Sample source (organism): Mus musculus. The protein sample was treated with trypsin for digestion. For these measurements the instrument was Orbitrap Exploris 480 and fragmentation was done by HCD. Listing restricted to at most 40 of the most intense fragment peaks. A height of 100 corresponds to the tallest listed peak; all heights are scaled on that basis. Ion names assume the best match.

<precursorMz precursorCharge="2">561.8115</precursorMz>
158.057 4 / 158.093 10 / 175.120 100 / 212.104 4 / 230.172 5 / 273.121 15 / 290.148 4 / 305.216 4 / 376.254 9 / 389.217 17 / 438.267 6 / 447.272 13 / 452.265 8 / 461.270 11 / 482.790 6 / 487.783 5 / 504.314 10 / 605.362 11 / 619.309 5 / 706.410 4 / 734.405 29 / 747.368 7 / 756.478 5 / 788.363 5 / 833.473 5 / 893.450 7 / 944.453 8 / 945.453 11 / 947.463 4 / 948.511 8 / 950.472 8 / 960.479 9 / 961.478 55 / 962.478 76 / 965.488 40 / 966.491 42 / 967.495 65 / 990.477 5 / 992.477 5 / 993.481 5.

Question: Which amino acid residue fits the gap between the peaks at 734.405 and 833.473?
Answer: Measured gap 99.068 versus residue mass 99.068: a match to valine (V).

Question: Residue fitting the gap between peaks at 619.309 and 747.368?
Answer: The spacing of 128.059 matches glutamine (Q), whose residue mass is 128.059.

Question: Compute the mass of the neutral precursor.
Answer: 1121.608 Da [(m/z − 1.00728) × 2].

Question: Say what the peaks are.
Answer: 175.120 (y1 +R) | 290.148 (y2 +D) | 389.217 (y3 +V) | 619.309 (y5 +TE) | 747.368 (y6 +Q) | 376.254 (b1 +[TMTpro]-A) | 504.314 (b2 +Q) | 605.362 (b3 +T) | 734.405 (b4 +E) | 833.473 (b5 +V) | 158.093 (y1-NH3) | 273.121 (y2-NH3) | 706.410 (a4) | 305.216 (intact tag)

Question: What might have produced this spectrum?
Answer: [TMTpro]-AQTEVDR, 0.99

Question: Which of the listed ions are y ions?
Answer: y1, y2, y3, y5 and y6.

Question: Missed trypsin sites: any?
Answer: Zero.

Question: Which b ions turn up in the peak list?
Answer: b1, b2, b3, b4 and b5.

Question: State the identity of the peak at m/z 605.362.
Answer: The identity of the m/z 605.362 peak is b3: the first 3 residues (AQT), charge 1+.